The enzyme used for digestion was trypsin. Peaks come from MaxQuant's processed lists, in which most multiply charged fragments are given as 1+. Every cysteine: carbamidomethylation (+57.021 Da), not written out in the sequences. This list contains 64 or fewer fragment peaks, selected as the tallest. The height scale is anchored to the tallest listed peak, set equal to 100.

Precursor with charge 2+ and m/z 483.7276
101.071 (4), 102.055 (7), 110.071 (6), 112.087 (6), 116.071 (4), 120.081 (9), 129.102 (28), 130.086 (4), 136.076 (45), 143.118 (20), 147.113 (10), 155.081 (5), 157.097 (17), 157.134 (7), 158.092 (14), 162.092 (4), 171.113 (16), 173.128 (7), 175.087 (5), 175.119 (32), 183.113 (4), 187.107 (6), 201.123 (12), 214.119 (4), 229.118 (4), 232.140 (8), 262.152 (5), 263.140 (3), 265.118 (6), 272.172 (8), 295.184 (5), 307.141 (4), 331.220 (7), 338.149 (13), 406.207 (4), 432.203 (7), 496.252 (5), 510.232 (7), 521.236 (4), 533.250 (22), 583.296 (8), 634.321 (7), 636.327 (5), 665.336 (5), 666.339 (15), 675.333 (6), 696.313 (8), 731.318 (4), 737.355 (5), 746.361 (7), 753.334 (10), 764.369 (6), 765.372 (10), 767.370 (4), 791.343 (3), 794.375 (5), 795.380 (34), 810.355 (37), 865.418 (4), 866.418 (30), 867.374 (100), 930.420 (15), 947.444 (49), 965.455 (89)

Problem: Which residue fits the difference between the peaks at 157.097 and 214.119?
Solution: The gap is 57.022, which matches glycine (G), residue mass 57.021.

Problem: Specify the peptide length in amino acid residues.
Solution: 9 amino acid residues.

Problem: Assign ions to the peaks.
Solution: 175.119 [y1] | 272.172 [y2] | 432.203 [y3] | 533.250 [y4] | 696.313 [y5] | 753.334 [y6] | 810.355 [y7] | 867.374 [y8] | 157.097 [b2] | 214.119 [b3] | 158.092 [y1-NH3] | 129.102 [a2] | 112.087 [R-NH3 immonium] | 136.076 [Y immonium]

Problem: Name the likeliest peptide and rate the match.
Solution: VGGGYTCPR
Probability correct: 0.99

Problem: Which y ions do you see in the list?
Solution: y1, y2, y3, y4, y5, y6, y7 and y8.

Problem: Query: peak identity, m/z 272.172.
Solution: The identity of the m/z 272.172 peak is y2: the last 2 residues (PR), charge 1+.